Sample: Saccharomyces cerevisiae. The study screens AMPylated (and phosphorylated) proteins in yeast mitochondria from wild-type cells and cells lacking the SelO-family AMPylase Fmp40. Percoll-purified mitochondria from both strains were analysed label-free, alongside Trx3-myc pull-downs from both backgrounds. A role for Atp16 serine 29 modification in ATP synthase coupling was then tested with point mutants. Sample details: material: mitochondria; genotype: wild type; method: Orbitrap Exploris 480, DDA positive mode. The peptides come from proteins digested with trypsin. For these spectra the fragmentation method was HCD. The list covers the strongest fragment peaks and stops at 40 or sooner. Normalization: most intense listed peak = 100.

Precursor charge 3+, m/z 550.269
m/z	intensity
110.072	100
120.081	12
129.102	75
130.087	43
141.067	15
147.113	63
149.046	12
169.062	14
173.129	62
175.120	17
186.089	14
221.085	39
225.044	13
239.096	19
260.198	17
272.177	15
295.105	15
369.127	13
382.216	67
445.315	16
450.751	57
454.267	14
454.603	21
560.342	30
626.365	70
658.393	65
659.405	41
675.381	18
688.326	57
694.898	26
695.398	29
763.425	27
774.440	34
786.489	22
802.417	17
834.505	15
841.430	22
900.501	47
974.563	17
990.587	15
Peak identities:
| m/z | ion |
|---|---|
| 129.102 | y1-H2O+ |
| 130.087 | y1-NH3+ |
| 147.113 | y1+ |
| 169.062 | b2-NH3+ |
| 186.089 | b2+ |
| 445.315 | y4+ |
| 560.342 | y5+ |
| 659.405 | y6+ |
| 774.440 | y7+ |
| 974.563 | y9+ |
Best candidate: ANENDMSIDVN(deam)GIKK
Confidence: secure, 98%
Modifications: deamidation on N11; Chemical formula: C67H113N19O27S; Share of listed intensity explained: 27%; Bonds covered: 7 of 14; Measured neutral mass: 1647.785 Da; Residues the ladder does not order: A1-N2, E3-M6, S7-I8, G12-K14